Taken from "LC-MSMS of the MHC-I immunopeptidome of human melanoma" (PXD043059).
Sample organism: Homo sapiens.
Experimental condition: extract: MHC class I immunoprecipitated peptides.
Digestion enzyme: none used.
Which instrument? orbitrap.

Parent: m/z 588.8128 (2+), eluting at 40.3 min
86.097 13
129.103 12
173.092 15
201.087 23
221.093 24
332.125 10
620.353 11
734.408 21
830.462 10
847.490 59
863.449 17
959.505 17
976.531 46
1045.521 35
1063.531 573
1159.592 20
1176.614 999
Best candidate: AEEARAFNRI
P(correct): 0.90
Modifications: none
Calculated monoisotopic mass: 1175.6047 Da
Error: +5.4 ppm
Backbone bonds with an ion: 4 of 9
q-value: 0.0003
From protein: Poly(U)-binding-splicing factor PUF60 (PUF60, Q9UHX1)
Taxon: Homo sapiens
Neutral mass: 1175.611 Da
Order not shown by the fragments: A1-E2, A4-R5, A6-R9
What each peak is:
86.097: imm L/I
173.092: a_2
201.087: b_2
620.353: y_5
830.462: y_7-NH3
847.490: y_7
959.505: y_8-NH3
976.531: y_8
1045.521: b_9
1176.614: p